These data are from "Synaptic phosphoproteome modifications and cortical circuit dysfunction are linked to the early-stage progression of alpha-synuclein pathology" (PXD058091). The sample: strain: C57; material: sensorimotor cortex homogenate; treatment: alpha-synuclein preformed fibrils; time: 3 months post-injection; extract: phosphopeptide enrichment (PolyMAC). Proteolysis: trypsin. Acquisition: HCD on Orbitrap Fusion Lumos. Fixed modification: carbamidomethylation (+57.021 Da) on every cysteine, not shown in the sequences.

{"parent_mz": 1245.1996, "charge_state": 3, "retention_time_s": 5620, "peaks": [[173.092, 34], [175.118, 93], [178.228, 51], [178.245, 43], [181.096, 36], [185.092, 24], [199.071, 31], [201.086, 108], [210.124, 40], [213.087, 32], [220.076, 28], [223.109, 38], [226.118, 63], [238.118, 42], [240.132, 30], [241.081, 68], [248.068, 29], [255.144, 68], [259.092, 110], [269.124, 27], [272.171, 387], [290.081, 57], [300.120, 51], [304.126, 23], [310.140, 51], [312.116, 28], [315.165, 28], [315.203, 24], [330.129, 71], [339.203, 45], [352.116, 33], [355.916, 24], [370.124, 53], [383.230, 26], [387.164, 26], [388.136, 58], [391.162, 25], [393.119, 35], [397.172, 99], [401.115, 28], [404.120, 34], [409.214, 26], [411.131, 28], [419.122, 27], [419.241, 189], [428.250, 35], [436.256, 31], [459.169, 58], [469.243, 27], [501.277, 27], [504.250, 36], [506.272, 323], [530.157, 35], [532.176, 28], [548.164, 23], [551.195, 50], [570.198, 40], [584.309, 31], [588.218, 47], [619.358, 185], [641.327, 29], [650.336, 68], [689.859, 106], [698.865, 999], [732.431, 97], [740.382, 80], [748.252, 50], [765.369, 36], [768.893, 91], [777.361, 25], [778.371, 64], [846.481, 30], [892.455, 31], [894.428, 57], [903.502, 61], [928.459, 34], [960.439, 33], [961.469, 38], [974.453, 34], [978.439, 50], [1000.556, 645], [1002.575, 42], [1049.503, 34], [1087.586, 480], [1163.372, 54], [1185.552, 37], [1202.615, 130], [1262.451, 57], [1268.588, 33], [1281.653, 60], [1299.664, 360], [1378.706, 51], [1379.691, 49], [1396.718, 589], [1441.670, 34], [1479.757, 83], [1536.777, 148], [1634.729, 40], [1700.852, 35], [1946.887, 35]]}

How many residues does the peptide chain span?
It contains 34 residues.

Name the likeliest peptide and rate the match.
AEEEECENDGVGGSLLCSYGT[Phospho]PPDSPGNLLSFPR, probability 0.99

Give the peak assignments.
ion	m/z
y1	175.118
y2	272.171
y3	419.241
y3++	210.124
y4	506.272
y5	619.358
y6	732.431
y7	846.481
y8	903.502
y9	1000.556
y10	1087.586
y11	1202.615
y12	1299.664
y12++	650.336
y13	1396.718
y13++	698.865
y15	1634.729
b2	201.086
b3	330.129
b4	459.169
b5	588.218
b6	748.252
b10	1163.372
b11	1262.451
y2-NH3	255.144
y12-H2O	1281.653
y12-H2O++	641.327
y13-H2O	1378.706
y13-NH3	1379.691
y13-H2O++	689.859
y14-H3PO4	1479.757
y14-H3PO4++	740.382
y15-H3PO4	1536.777
y15-H3PO4++	768.893
y18-H3PO4	1946.887
b3-H2O	312.116
b5-H2O	570.198
a2	173.092
int. SP	185.092
int. PD	213.087
int. CS-CO	220.076
int. EE-H2O	241.081
int. CS	248.068
int. EE	259.092
int. PGN	269.124
int. EC	290.081
int. PDS	300.120
int. PPD	310.140
int. GGSL	315.165
int. EEE-H2O	370.124
int. EEE	388.136
int. CSY-H2O	393.119
int. PPDS	397.172
int. CEN	404.120
int. CSY	411.131
int. EEC	419.122
int. NLLS	428.250
int. EEEC	548.164

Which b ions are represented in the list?
b2, b3, b4, b5, b6, b10 and b11.

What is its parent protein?
Phosphatidylinositol 5-phosphate 4-kinase type-2 beta (Pip4k2b, Q80XI4), residues 302 to 335.